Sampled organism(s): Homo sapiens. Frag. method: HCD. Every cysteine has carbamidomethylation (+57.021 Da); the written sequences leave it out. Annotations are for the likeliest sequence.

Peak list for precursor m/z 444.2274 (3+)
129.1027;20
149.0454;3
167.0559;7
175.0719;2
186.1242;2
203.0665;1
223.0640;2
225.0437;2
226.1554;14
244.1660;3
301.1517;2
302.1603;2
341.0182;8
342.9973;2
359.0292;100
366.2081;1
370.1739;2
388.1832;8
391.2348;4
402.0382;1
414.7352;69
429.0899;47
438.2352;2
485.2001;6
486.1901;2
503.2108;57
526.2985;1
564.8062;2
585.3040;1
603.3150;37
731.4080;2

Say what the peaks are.
y2 at 244.17, y3 at 391.23, y5 at 603.32, y5²⁺ at 302.16, y6 at 731.41, y6²⁺ at 366.21, y7²⁺ at 414.74, y10²⁺ at 564.81, b2 at 203.07, b4 at 388.18, b5 at 503.21, y1-H2O at 129.10, y2-H2O at 226.16, y5-H2O at 585.30, b4-H2O at 370.17, b5-H2O at 485.20, a2 at 175.07, int. GK at 186.12, int. GKD at 301.15, int. DPKP at 438.24

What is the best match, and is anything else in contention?
1. DSGKDPKPDFPK - 0.99

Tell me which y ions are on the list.
y2, y3, y5, y6, y7 and y10.

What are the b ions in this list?
b2, b4 and b5.

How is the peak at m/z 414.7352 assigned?
m/z 414.7352 is labelled y7²⁺, which refers to the last 7 residues (PKPDFPK), charge 2+.

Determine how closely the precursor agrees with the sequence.
The theoretical m/z is 444.2261, which gives an error of +2.9 ppm.